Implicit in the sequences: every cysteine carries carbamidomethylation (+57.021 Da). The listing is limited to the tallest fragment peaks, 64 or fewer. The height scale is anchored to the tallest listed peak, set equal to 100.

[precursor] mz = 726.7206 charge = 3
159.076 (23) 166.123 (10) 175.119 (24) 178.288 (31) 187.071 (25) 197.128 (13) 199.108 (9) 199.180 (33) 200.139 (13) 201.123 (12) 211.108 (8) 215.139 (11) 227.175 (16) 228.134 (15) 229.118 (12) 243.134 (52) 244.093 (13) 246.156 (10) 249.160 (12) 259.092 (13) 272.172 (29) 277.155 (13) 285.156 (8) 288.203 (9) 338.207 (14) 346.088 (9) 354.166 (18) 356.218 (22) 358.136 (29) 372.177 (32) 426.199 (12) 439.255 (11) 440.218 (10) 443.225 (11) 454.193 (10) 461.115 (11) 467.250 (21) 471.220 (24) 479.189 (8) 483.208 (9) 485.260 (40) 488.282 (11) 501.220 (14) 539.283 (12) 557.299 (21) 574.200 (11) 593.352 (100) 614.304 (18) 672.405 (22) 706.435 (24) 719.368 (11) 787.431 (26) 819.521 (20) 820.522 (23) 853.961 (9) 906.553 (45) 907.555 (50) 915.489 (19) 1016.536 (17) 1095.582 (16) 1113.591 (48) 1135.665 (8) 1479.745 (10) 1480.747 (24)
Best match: IYYVQVEGIPTQDALEALR 99%
Mods: none | Molecular formula: C99H156N24O31 | Calculated mass: 2177.1368 Da | Precursor error: +1.4 ppm | Cleavages seen: 11 of 18 | From protein: Ribosomal large subunit pseudouridine synthase E (rluE, Q8X724) | Residues: 108-126 | Organism: Escherichia coli | Precursor neutral mass: 2177.140 Da
Matched peaks: y1 (175.119); y2 (288.203); y4 (488.282); y6 (672.405); y7 (787.431); y8 (915.489); y9 (1016.536); y10 (1113.591); y10++ (557.299); b2 (277.155); b3 (440.218); b4 (539.283); y10-H2O (1095.582); a2 (249.160); int. YYV (426.199)
Another precursor seems to contribute: DAGNIIIDDDDISLLPLHAR (3+), giving b2 (187.071); b3 (244.093); y2 (246.156); b4 (358.136); b5 (471.220); y5 (593.352); y6 (706.435); y7 (819.521); y8 (906.553); y13 (1479.745)

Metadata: The sample was obtained from Escherichia coli. Anti-FLAG pulldown with TEV elution; sulfo-SDA crosslinking (50-1000 µM) with UV stimulation at 365 nm; LysC/trypsin digestion; Superdex peptide SEC fractionation; nanoLC on 50 cm EASY-Spray C18; Orbitrap Fusion Lumos DDA with HCD; xiSEARCH. Sample conditions: run type: fraction series; strain: K12; material: affinity pull-down eluate from cell lysate; genotype: SPA-tagged nusG; treatment: anti-FLAG pull-down, bait NusG; extract: sulfo-SDA crosslinked tryptic peptides, peptide size exclusion fraction; fraction: SEC fraction 08. The protease here was trypsin. The data come from Orbitrap Fusion Lumos.